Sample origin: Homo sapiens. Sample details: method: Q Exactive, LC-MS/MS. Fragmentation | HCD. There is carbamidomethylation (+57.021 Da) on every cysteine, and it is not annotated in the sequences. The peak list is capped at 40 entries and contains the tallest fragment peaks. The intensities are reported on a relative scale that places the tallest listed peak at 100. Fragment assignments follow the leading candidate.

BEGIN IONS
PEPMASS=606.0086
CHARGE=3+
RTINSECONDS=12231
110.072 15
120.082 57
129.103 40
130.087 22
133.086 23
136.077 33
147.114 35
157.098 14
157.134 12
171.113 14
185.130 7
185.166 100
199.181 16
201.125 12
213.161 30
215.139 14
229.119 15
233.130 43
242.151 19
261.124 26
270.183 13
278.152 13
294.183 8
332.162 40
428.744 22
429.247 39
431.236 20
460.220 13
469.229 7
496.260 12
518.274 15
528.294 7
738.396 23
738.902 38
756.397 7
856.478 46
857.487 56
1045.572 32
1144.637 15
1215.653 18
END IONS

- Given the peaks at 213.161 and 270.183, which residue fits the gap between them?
  For a gap of 57.022, the match is glycine (G), with residue mass 57.021.

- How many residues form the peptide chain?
  Its length is 17 residues.

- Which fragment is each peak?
  y1 at 147.11 | y2 at 294.18 | y3 at 431.24 | y4 at 518.27 | y9 at 1045.57 | y10 at 1144.64 | y13^2 at 738.40 | b2 at 213.16 | b3 at 270.18 | y1-H2O at 129.10 | y1-NH3 at 130.09 | a2 at 185.17 | IG internal at 171.11 | VT internal at 201.13 | PY-CO internal at 233.13 | IGA internal at 242.15 | PY internal at 261.12 | APY internal at 332.16 | immonium H at 110.07 | immonium F at 120.08 | immonium Y at 136.08 | y13^2 M+1 at 738.90

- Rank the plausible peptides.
  VIGAPYAVTAELLSHFK
Est. probability: 99%

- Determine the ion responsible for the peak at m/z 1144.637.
  The peak at m/z 1144.637 is y10: the last 10 residues (VTAELLSHFK), charge 1+.

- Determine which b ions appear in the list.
  b2 and b3.

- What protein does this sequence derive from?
  Ethanolamine-phosphate cytidylyltransferase (PCYT2, Q99447), residues 285 to 301.

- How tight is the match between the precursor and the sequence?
  Theory gives m/z 606.0050; the error is then +6.0 ppm.